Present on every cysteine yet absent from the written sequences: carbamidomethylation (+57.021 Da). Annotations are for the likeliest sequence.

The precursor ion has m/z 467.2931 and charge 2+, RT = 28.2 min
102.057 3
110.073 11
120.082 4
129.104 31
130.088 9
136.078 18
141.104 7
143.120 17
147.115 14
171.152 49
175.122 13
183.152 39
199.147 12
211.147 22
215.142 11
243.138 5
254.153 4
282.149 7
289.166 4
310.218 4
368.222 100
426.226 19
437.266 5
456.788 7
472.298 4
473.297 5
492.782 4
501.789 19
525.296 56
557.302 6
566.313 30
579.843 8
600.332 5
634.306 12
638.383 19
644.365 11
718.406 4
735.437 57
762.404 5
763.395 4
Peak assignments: 175.12 -> y1 +R, 289.17 -> y2 +N, 426.23 -> y3 +H, 525.30 -> y4 +V, 638.38 -> y5 +I, 735.44 -> y6 +P, 368.22 -> y6²⁺, 199.15 -> b2 +VV, 718.41 -> y6-NH3, 171.15 -> a2, 183.15 -> internal PI-CO, 211.15 -> internal PI, 310.22 -> internal VPI, 110.07 -> imm. H
Call: VVPIVHNR
P(correct): 99%
Modifications: none | Molecular formula: C42H72N14O10 | Monoisotopic mass: 932.5556 Da | Precursor error: +17.2 ppm | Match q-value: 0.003

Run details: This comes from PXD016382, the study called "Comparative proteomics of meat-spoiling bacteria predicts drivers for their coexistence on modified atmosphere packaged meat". Recorded for this sample: material: bacterial cells; medium: meat simulation medium; time: exponential growth phase. Digested with trypsin. Instrument and fragmentation method: Q Exactive HF-X, HCD.